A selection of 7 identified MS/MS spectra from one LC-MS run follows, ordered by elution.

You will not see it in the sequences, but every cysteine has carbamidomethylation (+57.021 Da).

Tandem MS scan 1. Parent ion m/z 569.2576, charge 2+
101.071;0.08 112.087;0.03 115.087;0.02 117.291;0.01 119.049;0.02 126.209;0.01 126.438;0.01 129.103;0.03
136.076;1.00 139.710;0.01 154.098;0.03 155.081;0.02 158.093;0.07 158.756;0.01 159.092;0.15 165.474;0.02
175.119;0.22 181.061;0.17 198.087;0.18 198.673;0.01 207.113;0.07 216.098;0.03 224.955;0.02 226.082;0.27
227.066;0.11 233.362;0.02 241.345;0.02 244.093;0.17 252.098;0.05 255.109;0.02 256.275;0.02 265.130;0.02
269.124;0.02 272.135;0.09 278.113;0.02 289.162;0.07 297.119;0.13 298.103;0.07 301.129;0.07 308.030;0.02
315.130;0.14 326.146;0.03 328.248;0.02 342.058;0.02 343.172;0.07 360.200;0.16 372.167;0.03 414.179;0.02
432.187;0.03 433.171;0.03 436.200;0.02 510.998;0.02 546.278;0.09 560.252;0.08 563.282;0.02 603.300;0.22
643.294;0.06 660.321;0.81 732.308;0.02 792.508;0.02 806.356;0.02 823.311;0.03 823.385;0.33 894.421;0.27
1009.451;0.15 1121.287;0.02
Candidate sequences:
  QDAYGGWANR (0.99)
Calculated mass: 1136.4999 Da
Species: Homo sapiens
Precursor neutral mass: 1136.501 Da
Order taken from the database: none
Annotation: a1+ = 101.071, immonium R-NH3 = 112.087, immonium Y = 136.076, y1-NH3+ = 158.093, immonium W = 159.092, y1+ = 175.119, a2+ = 216.098, b2-H2O+ = 226.082, b2-NH3+ = 227.066, b2+ = 244.093, y2-NH3+ = 272.135, int. YGG = 278.113, y2+ = 289.162, b3-H2O+ = 297.119, b3-NH3+ = 298.103, int. GGW = 301.129, b3+ = 315.130, y3-NH3+ = 343.172, y3+ = 360.200, int. WAN = 372.167, y4+ = 546.278, p-H2O++ = 560.252, y5+ = 603.300, y6-NH3+ = 643.294, y6+ = 660.321, y7-NH3+ = 806.356, y7+ = 823.385, y8+ = 894.421, y9+ = 1009.451

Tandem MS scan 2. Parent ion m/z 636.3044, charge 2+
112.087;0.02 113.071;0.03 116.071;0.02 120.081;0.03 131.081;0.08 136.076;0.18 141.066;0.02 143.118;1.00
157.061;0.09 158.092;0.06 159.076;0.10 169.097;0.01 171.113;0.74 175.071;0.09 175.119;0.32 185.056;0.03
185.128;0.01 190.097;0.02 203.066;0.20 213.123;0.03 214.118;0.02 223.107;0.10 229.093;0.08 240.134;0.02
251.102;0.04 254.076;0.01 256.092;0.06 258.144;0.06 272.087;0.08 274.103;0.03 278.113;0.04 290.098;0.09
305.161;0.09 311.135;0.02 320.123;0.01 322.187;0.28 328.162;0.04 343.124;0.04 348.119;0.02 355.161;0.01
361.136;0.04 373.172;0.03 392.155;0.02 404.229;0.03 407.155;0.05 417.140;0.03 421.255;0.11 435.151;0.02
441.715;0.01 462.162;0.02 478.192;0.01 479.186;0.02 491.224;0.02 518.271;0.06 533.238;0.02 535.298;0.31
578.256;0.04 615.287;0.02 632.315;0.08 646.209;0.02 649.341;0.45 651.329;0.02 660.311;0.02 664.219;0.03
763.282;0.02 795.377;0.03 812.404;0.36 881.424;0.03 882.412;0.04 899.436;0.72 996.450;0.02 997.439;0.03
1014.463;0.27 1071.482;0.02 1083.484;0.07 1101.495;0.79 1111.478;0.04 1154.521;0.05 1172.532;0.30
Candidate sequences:
  VASDSYNNVFR (0.99)
Calculated mass: 1270.5942 Da
Species: Homo sapiens
Precursor neutral mass: 1270.594 Da
Order taken from the database: none
Annotation: immonium R-NH3 = 112.087, immonium F = 120.081, int. AS-CO = 131.081, immonium Y = 136.076, int. AS-H2O = 141.066, a2+ = 143.118, y1-NH3+ = 158.092, int. AS = 159.076, b2+ = 171.113, int. SD-CO = 175.071, y1+ = 175.119, int. SD-H2O = 185.056, int. SD = 203.066, int. NV = 214.118, int. SY-CO = 223.107, int. NN = 229.093, b3-H2O+ = 240.134, int. SY = 251.102, int. ASD-H2O = 256.092, b3+ = 258.144, int. SDS-H2O = 272.087, int. ASD = 274.103, int. YN = 278.113, int. SDS = 290.098, y2-NH3+ = 305.161, y2+ = 322.187, int. NNV = 328.162, b4-H2O+ = 355.161, int. ASDS = 361.136, b4+ = 373.172, int. YNN = 392.155, y3-NH3+ = 404.229, y3+ = 421.255, int. SYNN = 479.186, int. YNNV = 491.224, y4-NH3+ = 518.271, y4+ = 535.298, y10-NH3++ = 578.256, y5-NH3+ = 632.315, y5+ = 649.341, y6-NH3+ = 795.377, y6+ = 812.404, y7-H2O+ = 881.424, y7-NH3+ = 882.412, y7+ = 899.436, y8-H2O+ = 996.450, y8-NH3+ = 997.439, y8+ = 1014.463, y9-H2O+ = 1083.484, y9+ = 1101.495, y10-H2O+ = 1154.521, y10+ = 1172.532

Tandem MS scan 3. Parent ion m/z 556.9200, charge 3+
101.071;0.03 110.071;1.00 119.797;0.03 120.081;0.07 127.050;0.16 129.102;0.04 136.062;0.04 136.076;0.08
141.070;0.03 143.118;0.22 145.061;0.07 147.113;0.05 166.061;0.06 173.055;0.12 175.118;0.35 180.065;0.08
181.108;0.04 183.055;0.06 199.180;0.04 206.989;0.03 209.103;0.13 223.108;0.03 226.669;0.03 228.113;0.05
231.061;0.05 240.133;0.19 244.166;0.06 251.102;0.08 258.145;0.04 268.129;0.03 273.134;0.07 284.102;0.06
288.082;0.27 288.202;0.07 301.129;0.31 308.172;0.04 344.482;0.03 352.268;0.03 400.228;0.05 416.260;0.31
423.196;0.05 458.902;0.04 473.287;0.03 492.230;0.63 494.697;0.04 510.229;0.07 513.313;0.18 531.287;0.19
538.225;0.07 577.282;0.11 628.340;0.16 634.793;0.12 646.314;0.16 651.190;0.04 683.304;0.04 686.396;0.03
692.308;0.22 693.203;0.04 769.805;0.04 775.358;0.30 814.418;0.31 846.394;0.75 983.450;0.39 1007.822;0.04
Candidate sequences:
  N(deam)GIDDGLHAEDDQLR (0.99)
Calculated mass: 1667.7387 Da
Species: Homo sapiens
Precursor neutral mass: 1667.738 Da
Order taken from the database: N1-G2, G6-L7
Annotation: immonium Q = 101.071, immonium H = 110.071, a2+ = 145.061, b2+ = 173.055, y1+ = 175.118, int. HA-CO = 181.108, int. HA = 209.103, int. DD = 231.061, a3+ = 258.145, b3-H2O+ = 268.129, int. DDG = 288.082, y2+ = 288.202, int. GLH = 308.172, y3+ = 416.260, int. DGLH = 423.196, y8++ = 492.230, y4+ = 531.287, y10++ = 577.282, y11++ = 634.793, y5+ = 646.314, y12-H2O++ = 683.304, y12++ = 692.308, y6+ = 775.358, y7+ = 846.394, y8+ = 983.450

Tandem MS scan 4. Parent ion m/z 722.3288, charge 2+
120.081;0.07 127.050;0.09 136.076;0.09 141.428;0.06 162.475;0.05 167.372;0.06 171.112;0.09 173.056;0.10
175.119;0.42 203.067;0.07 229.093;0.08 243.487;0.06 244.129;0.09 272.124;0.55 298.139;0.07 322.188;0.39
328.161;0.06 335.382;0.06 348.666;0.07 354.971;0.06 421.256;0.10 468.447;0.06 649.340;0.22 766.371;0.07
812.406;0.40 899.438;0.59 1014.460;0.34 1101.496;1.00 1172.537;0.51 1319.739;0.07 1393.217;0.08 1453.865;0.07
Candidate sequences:
  GDVASDSYNNVFR (0.99)
Calculated mass: 1442.6426 Da
Species: Homo sapiens
Precursor neutral mass: 1442.643 Da
Order taken from the database: G1-D2
Annotation: immonium F = 120.081, immonium Y = 136.076, int. VA = 171.112, b2+ = 173.056, y1+ = 175.119, int. SD = 203.067, int. NN = 229.093, a3+ = 244.129, b3+ = 272.124, y2+ = 322.188, int. NNV = 328.161, y3+ = 421.256, y5+ = 649.340, y6+ = 812.406, y7+ = 899.438, y8+ = 1014.460, y9+ = 1101.496, y10+ = 1172.537

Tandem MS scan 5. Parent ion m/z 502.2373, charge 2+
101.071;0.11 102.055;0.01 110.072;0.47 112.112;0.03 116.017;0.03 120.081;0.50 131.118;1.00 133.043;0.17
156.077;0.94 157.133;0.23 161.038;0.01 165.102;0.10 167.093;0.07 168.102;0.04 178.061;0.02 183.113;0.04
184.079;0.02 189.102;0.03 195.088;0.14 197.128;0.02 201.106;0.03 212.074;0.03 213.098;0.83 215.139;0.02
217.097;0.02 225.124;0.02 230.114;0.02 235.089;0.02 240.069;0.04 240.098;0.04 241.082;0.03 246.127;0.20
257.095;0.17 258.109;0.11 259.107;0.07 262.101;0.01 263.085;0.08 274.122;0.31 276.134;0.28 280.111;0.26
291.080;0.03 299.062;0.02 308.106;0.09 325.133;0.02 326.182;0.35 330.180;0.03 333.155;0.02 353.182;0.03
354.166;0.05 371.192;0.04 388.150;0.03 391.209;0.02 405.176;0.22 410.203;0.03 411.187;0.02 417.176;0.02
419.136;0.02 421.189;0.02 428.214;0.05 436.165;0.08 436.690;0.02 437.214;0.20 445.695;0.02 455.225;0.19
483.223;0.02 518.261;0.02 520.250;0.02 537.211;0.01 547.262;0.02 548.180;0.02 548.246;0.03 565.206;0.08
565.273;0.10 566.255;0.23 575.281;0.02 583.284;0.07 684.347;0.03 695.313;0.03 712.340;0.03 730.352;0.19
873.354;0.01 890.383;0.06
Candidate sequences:
  LCFQELGH (0.99)
Calculated mass: 1002.4593 Da
Species: Homo sapiens
Precursor neutral mass: 1002.460 Da
Order taken from the database: none
Annotation: immonium Q = 101.071, immonium E = 102.055, immonium H = 110.072, immonium F = 120.081, immonium C(cam) = 133.043, y1+ = 156.077, y2-H2O+ = 195.088, y2+ = 213.098, int. QE-CO = 230.114, int. QE-H2O = 240.098, a2+ = 246.127, int. QE = 258.109, b2+ = 274.122, int. FQ = 276.134, int. CF-CO = 280.111, int. CF = 308.106, y3+ = 326.182, int. QEL-H2O = 353.182, int. QEL = 371.192, int. FQE = 405.176, b3+ = 421.189, int. QELG = 428.214, int. CFQ = 436.165, y7-H2O++ = 436.690, y4-H2O+ = 437.214, y7++ = 445.695, y4+ = 455.225, int. FQEL = 518.261, int. CFQE = 565.206, y5-H2O+ = 565.273, y5-NH3+ = 566.255, y5+ = 583.284, y6-H2O+ = 712.340, y6+ = 730.352, y7-NH3+ = 873.354, y7+ = 890.383

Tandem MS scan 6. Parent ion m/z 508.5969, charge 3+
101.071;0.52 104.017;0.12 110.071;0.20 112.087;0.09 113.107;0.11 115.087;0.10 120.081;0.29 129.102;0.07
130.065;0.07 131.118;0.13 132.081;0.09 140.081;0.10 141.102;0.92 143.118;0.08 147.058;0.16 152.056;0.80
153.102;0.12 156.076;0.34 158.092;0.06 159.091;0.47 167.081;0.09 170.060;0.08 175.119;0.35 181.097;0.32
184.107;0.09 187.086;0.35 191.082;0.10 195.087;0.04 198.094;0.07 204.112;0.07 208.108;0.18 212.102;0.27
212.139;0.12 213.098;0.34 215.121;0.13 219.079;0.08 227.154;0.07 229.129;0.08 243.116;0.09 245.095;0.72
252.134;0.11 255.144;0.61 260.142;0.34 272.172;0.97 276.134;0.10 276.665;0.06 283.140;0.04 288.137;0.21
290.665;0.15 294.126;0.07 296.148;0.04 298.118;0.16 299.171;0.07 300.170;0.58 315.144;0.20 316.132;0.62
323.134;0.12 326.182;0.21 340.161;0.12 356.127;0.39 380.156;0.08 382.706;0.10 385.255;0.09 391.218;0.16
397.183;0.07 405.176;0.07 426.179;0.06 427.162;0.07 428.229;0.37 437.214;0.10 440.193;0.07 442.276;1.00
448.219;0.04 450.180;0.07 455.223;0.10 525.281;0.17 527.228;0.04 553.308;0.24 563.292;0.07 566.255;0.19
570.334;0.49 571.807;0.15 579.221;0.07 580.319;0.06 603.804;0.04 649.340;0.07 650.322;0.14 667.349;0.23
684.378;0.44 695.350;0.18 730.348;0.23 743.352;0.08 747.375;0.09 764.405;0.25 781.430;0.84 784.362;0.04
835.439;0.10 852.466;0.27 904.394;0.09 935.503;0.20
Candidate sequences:
  LWQPM(ox)APNQGLPR (0.99)
Calculated mass: 1522.7715 Da
Species: Homo sapiens
Precursor neutral mass: 1522.769 Da
Order taken from the database: L1-W2
Annotation: immonium Q = 101.071, immonium R-NH3 = 112.087, y1-NH3+ = 158.092, immonium W = 159.091, y1+ = 175.119, y2-NH3+ = 255.144, y2+ = 272.172, int. APN = 283.140, int. QGL = 299.171, b2+ = 300.170, int. PM(ox)A = 316.132, int. PNQ = 340.161, y7-NH3++ = 382.706, y3+ = 385.255, y7++ = 391.218, int. PNQG = 397.183, b3+ = 428.229, y4+ = 442.276, b4+ = 525.281, int. PM(ox)APN = 527.228, y5-NH3+ = 553.308, y5+ = 570.334, y6-NH3+ = 667.349, y6+ = 684.378, b6+ = 743.352, y7-NH3+ = 764.405, y7+ = 781.430, y8-NH3+ = 835.439, y8+ = 852.466, y9-CH4SO+ = 935.503

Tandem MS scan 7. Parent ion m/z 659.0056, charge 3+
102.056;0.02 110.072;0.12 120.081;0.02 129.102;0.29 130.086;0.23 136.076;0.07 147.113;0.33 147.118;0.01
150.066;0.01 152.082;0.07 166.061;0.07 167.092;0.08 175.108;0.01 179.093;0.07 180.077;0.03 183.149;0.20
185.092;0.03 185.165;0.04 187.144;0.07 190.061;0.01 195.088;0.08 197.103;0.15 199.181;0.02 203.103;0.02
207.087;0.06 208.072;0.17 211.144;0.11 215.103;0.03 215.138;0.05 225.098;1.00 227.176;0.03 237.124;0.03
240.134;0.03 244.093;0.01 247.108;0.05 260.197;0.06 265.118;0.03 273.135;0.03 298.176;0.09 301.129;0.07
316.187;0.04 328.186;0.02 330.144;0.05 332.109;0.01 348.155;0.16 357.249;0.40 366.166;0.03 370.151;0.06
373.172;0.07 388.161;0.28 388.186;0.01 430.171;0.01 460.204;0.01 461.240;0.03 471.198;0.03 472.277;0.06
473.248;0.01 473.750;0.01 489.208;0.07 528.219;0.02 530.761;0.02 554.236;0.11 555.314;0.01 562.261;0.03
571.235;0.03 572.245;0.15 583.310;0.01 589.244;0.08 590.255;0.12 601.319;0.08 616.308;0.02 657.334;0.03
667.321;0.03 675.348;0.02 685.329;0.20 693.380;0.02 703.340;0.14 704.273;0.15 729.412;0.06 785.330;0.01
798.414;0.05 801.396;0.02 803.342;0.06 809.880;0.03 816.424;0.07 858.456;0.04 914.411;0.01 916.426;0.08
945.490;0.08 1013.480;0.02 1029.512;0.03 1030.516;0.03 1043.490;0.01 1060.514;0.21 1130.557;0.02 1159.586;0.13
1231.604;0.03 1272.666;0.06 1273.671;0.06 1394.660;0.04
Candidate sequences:
  SHYTTILVDSEKEDPIK (0.99)
Calculated mass: 1973.9946 Da
Species: Homo sapiens
Precursor neutral mass: 1973.995 Da
Order taken from the database: S1-H2
Annotation: immonium E = 102.056, immonium H = 110.072, y1-H2O+ = 129.102, y1-NH3+ = 130.086, immonium Y = 136.076, y1+ = 147.113, int. TT-CO = 175.108, int. PI-CO = 183.149, int. TT-H2O = 185.092, int. TI-CO = 187.144, a2+ = 197.103, int. IL-CO = 199.181, int. TT = 203.103, b2-H2O+ = 207.087, int. PI = 211.144, int. VD = 215.103, int. TI = 215.138, b2+ = 225.098, int. IL = 227.176, int. YT-CO = 237.124, int. YT-H2O = 247.108, y2+ = 260.197, int. YT = 265.118, int. HY-CO = 273.135, int. TTI-H2O = 298.176, int. HY = 301.129, int. TTI = 316.187, int. LVD = 328.186, int. DSE = 332.109, int. YTT-H2O = 348.155, y3+ = 357.249, int. YTT = 366.166, b3-H2O+ = 370.151, int. KED = 373.172, b3+ = 388.161, int. DSEK = 460.204, b4-H2O+ = 471.198, y4+ = 472.277, y8++ = 473.248, y8++ isotope = 473.750, b4+ = 489.208, y9++ = 530.761, a5+ = 562.261, b5-H2O+ = 572.245, y5-H2O+ = 583.310, b5+ = 590.255, y5+ = 601.319, a6+ = 675.348, b6-H2O+ = 685.329, y12++ = 693.380, b6+ = 703.340, y6+ = 729.412, b7-H2O+ = 798.414, b14++ = 809.880, b7+ = 816.424, y7+ = 858.456, y8+ = 945.490, b9+ = 1030.516, y9-NH3+ = 1043.490, y9+ = 1060.514, y10+ = 1159.586, y11+ = 1272.666, y11+ isotope = 1273.671

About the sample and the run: The sample was prepared from Homo sapiens. Conditions of this sample: method: PRM, Q Exactive, gel band 75-150 kDa; material: recombinant human full-length alpha-Klotho protein (control). For these spectra the fragmentation method was HCD.